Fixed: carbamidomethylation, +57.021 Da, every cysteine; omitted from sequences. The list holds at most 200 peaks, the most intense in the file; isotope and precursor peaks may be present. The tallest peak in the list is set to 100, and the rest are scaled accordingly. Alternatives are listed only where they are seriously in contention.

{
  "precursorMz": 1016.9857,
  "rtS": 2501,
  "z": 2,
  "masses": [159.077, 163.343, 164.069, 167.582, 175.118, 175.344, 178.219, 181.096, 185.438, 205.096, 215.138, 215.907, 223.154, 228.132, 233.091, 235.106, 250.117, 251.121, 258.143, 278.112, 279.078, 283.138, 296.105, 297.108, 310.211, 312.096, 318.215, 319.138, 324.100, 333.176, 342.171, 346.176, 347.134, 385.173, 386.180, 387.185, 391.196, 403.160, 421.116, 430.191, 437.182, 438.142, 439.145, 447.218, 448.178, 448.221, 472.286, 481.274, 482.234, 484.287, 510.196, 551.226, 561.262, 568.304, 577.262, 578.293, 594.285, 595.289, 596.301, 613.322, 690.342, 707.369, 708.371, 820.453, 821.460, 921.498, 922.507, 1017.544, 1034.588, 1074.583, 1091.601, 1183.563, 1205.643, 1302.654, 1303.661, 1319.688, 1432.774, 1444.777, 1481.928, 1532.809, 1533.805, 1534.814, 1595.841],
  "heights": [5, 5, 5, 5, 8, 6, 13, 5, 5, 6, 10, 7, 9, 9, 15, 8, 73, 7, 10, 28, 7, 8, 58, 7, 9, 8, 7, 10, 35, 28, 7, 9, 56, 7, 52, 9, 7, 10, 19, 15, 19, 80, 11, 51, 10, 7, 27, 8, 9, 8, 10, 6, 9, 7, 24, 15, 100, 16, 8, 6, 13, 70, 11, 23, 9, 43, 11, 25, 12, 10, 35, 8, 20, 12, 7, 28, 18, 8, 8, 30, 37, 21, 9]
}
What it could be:
1) NYCYLNNGLTIIFNGEK | secure
Mods: only the fixed ones
Theoretical neutral mass: 2031.9724 Da
Error: -7.7 ppm
Matched intensity: 64%
Cleavages seen: 13 of 16
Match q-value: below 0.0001
Protein's organism: Flavobacterium johnsoniae
Labelled peaks: 333.176 = y3+; 447.218 = y4+; 594.285 = y5+; 707.369 = y6+; 820.453 = y7+; 921.498 = y8+; 1034.588 = y9+; 1091.601 = y10+; 1205.643 = y11+; 1319.688 = y12+; 1432.774 = y13+; 1595.841 = y14+; 278.112 = b2+; 438.142 = b3+; 258.143 = y2-H2O+; 430.191 = y4-NH3+; 577.262 = y5-NH3+; 690.342 = y6-NH3+; 1074.583 = y10-NH3+; 1302.654 = y12-NH3+; 421.116 = b3-NH3+; 250.117 = a2+; 215.138 = int(LT); 228.132 = int(LN); 296.105 = int(YC-CO); 319.138 = int(FNG); 324.100 = int(YC); 391.196 = int(YLN); 437.182 = int(CYL); 448.178 = int(FNGE); 551.226 = int(CYLN); 251.121 = a2+ isotope; 297.108 = int(YC-CO) isotope; 439.145 = b3+ isotope; 448.221 = y4+ isotope; 595.289 = y5+ isotope; 708.371 = y6+ isotope; 821.460 = y7+ isotope; 922.507 = y8+ isotope; 1303.661 = y12-NH3+ isotope

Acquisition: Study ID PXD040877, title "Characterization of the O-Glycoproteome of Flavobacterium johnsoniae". Taxonomy: Flavobacterium johnsoniae UW101. The sample: strain: UW101; material: soluble fraction; extract: SDS-PAGE gel bands, trypsin digest. Protein digestion was performed with trypsin. The instrument was Orbitrap Fusion Lumos.